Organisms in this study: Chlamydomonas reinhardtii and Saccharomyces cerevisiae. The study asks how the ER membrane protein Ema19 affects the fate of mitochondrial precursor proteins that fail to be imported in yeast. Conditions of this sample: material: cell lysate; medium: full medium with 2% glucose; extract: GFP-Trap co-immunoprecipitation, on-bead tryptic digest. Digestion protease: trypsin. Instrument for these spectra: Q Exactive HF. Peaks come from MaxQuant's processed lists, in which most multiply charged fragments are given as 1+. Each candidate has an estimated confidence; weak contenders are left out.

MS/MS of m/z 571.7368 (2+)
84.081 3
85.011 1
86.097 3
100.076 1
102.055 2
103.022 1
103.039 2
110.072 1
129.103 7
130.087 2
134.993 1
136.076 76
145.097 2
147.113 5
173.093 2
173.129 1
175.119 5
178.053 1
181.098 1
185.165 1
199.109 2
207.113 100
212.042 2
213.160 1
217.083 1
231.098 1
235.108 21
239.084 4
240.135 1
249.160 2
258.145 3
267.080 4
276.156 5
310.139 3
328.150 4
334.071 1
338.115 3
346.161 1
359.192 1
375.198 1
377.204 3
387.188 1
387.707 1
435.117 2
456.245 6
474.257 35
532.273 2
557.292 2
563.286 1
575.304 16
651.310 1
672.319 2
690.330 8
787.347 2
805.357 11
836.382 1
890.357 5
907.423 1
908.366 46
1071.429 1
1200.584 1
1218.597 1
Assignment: AYCDDTPTEK
How sure: confident
Modifications: none
Theoretical neutral mass: 1141.4598 Da
From protein: Glutamate--tRNA ligase, cytoplasmic (GUS1, P46655)
Location: 293-302
Neutral mass: 1141.459 Da
Peak assignments: 84.081 immonium K-NH3 | 102.055 immonium E | 129.103 y1-H2O | 130.087 y1-NH3 | 136.076 immonium Y | 147.113 y1 | 181.098 int. TP-H2O | 199.109 int. TP | 207.113 a2 | 217.083 int. DT | 231.098 int. TE | 235.108 b2 | 239.084 int. YC-CO | 258.145 y2-H2O | 267.080 int. YC | 276.156 y2 | 310.139 int. PTE-H2O | 328.150 int. PTE | 334.071 int. CDD | 338.115 b3 | 359.192 y3-H2O | 377.204 y3 | 435.117 int. CDDT | 456.245 y4-H2O | 474.257 y4 | 557.292 y5-H2O | 575.304 y5 | 672.319 y6-H2O | 690.330 y6 | 787.347 y7-H2O | 805.357 y7 | 890.357 y8-H2O | 908.366 y8 | 1071.429 y9